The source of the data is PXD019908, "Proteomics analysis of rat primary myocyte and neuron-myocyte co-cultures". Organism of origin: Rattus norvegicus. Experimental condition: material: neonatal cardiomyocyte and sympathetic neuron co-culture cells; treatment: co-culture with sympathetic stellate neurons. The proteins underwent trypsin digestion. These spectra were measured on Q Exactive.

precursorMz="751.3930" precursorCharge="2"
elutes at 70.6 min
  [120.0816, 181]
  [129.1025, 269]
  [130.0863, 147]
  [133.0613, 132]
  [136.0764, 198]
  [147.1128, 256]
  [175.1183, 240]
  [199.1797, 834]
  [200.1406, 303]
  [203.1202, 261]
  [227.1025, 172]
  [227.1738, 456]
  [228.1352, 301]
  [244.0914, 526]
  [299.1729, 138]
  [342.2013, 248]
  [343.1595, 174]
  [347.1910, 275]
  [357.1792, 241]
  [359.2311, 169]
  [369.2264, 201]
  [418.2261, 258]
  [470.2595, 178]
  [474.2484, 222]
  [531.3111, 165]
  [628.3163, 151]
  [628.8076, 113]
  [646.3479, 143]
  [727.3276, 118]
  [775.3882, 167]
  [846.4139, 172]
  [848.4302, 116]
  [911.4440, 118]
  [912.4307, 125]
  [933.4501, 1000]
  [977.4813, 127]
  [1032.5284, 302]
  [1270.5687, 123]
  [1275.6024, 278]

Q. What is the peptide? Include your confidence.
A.
#1 LLDQVSAEDLAAEK (0.99)

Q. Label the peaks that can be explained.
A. 129.1025 (y1-H2O+); 130.0863 (y1-NH3+); 147.1128 (y1+); 199.1797 (a2+); 200.1406 (int. QV-CO); 227.1738 (b2+); 228.1352 (int. QV); 244.0914 (int. DQ); 342.2013 (b3+); 343.1595 (int. DQV); 347.1910 (y3+); 418.2261 (y4+); 470.2595 (b4+); 531.3111 (y5+); 646.3479 (y6+); 775.3882 (y7+); 846.4139 (y8+); 933.4501 (y9+); 1032.5284 (y10+); 1275.6024 (y12+)

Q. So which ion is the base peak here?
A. Ion: y9+. m/z: 933.4501. Corresponds to the last 9 residues (SAEDLAAEK), charge 1+.